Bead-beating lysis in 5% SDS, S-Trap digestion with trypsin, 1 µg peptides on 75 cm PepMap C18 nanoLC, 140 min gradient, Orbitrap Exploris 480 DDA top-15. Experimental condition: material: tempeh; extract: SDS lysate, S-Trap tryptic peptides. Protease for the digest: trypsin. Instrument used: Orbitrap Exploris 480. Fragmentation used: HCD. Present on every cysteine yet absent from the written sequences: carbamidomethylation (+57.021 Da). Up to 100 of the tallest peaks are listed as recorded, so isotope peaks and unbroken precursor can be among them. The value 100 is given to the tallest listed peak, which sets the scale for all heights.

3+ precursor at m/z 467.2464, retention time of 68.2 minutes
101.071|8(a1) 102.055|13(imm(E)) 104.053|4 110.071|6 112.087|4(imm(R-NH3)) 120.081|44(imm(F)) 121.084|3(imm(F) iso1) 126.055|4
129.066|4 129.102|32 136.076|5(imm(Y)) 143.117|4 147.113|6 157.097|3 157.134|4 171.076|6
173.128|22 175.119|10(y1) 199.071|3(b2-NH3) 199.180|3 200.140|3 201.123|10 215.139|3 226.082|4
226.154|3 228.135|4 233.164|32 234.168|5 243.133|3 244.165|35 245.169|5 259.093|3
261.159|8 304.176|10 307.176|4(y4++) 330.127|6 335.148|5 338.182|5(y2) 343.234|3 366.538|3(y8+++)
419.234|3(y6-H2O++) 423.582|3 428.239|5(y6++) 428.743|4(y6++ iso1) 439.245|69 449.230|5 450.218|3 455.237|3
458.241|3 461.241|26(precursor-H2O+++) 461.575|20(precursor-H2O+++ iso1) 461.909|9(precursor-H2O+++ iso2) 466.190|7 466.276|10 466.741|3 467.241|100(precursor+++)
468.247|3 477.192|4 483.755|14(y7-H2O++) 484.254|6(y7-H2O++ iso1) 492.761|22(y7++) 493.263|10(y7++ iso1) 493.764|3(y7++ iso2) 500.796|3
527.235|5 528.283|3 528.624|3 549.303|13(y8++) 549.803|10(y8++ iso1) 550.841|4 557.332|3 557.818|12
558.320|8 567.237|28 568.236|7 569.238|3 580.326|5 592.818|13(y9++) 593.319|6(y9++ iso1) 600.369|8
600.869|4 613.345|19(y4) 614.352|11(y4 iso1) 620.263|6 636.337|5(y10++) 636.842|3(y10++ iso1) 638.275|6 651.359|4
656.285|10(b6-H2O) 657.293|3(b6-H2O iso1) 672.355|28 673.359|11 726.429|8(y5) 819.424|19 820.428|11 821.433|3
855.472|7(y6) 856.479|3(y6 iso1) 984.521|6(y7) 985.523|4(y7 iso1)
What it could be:
#1 QSSLEEIFKYR [very strong]
Formula: C63H98N16O20
Precursor error: +2.2 ppm
Share of listed intensity explained: 45%
Bonds covered: 9 of 10